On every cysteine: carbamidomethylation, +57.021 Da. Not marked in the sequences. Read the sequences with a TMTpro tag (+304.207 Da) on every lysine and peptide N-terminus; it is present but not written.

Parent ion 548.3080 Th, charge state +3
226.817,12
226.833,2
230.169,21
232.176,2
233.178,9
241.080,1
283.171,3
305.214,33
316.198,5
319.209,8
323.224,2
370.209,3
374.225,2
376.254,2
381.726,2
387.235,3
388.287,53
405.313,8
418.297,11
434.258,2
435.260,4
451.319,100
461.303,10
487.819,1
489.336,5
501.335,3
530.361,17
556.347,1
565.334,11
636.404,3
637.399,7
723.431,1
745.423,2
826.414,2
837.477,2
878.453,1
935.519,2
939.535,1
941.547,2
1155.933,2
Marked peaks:
ion	m/z
y1	451.319
whole tag	305.214
b2	565.334
b1	418.297
y2	637.399
b2-64	501.335
b5	878.453
Match: LM[Oxidation]PSEQWK (confidence 0.99)
Modifications: oxidation on M2; Calculated mass: 1641.9046 Da

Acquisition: Protease: trypsin. The spectra were recorded on Orbitrap Fusion Lumos.